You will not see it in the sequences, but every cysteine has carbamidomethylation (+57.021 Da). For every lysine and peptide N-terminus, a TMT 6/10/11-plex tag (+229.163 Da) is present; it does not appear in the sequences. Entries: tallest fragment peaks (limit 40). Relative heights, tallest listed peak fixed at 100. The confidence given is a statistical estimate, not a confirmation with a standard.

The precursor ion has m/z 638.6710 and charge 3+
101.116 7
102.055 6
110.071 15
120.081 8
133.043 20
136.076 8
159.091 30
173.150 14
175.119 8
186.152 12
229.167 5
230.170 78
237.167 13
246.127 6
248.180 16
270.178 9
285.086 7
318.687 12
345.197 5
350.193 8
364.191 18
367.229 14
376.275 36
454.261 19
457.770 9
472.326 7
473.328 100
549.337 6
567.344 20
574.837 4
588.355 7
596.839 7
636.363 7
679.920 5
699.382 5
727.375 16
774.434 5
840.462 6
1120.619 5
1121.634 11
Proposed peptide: HSICINGEWDPK [confident, 99%]
PTMs: only the fixed ones
Chemical formula: C79[13C]8H134N20[15N]2O24S
Species: Bos taurus
Measured neutral mass: 1912.991 Da
Fragment ions: 473.328 (y2), 230.170 (tag ion), 376.275 (y1), 159.091 (imm. W), 567.344 (b3), 133.043 (imm. C(cam)), 454.261 (b2), 364.191 (b4²⁺), 727.375 (b4), 110.071 (imm. H), 367.229 (b1), 237.167 (y2²⁺), 588.355 (y3), 102.055 (imm. E), 549.337 (b3-H2O), 840.462 (b5), 774.434 (y4), 699.382 (a4)

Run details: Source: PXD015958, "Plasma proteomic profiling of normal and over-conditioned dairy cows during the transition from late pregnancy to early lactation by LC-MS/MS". The sample was sourced from Bos taurus. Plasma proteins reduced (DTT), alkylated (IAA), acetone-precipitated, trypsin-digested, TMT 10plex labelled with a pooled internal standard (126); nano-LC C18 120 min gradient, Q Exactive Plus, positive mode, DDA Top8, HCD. Proteolysis: trypsin. The spectra were recorded on Q Exactive Plus.